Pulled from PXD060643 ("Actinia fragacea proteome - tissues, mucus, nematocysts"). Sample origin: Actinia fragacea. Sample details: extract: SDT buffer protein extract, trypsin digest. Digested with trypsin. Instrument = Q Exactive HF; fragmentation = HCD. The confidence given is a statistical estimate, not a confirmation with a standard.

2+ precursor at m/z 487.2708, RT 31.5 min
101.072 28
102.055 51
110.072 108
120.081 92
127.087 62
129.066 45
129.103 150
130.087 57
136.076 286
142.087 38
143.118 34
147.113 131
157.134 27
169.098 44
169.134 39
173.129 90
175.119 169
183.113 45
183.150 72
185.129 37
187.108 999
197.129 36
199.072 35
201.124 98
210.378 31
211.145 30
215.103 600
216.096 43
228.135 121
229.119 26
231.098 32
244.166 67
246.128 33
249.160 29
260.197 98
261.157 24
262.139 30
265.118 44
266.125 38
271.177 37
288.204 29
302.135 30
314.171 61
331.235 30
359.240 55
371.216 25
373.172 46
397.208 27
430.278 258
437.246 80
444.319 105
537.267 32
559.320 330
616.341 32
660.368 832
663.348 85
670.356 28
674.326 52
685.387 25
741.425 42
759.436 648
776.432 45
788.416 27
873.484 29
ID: DVVTEAAIR, very high
Monoisotopic mass: 972.5240 Da | Precursor mass error: +3.1 ppm | Matched intensity: 65% | Bond coverage: 7 of 8 | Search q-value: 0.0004 | Protein: Receptor expression-enhancing protein (LOC116307496, A0A6P8J6W4) | Stretches of unproven order: D1-V2
Assigned peaks: {"a2": 187.11, "y6": 660.37, "y7": 759.44, "b2": 215.10, "y5": 559.32, "y4": 430.28, "y1": 175.12, "internal-VT": 201.12, "internal-VT-CO": 173.13, "b3": 314.17, "y3": 359.24, "imm. E": 102.06, "internal-TEAA": 373.17, "internal-VT-H2O": 183.11, "y7-H2O": 741.43, "internal-AI": 185.13, "y2-NH3": 271.18, "internal-TE": 231.10, "internal-TEA": 302.14, "y2": 288.20, "b4-H2O": 397.21, "internal-AI-CO": 157.13, "y7-H2O^2+": 371.22}